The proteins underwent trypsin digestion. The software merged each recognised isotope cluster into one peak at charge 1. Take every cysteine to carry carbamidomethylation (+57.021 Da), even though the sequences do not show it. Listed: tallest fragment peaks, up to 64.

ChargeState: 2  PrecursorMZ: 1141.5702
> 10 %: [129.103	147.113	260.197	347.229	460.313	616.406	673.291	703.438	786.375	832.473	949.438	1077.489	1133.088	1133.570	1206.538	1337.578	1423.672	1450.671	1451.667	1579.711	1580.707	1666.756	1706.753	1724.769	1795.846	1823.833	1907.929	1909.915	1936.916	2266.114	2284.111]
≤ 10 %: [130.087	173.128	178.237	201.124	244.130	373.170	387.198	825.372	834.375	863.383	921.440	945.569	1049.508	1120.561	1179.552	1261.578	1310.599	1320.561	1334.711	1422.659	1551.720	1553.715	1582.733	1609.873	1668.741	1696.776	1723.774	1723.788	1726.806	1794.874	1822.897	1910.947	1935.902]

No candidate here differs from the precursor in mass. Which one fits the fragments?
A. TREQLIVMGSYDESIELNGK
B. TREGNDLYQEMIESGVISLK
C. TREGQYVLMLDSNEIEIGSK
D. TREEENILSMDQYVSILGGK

B; TREGNDLYQEMIESGVISLK.

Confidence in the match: 99%
Fragment ions: b10 (1206.538), b11 (1337.578), y3 (347.229), b6 (673.291), b12 13C (1451.667), y4 (460.313), b8 (949.438), b12 (1450.671), b9 (1077.489), a17 (1907.929), b15-NH3 (1706.753), y2 (260.197), y1 (147.113), y7 (703.438), b7 (786.375), b13 (1579.711), y8 (832.473), y1-H2O (129.103), b14 (1666.756), y6 (616.406), y14 (1609.873), a13 (1551.720), y1-NH3 (130.087), int(ESGV) (373.170), a8 (921.440), b15 (1723.774), b11-NH3 (1320.561), int(SGV) (244.130), y9 (945.569), a9 (1049.508), int(IS) (201.124), b17 (1935.902), int(IS-CO) (173.128), b3 (387.198), b14-NH3(2+) (825.372)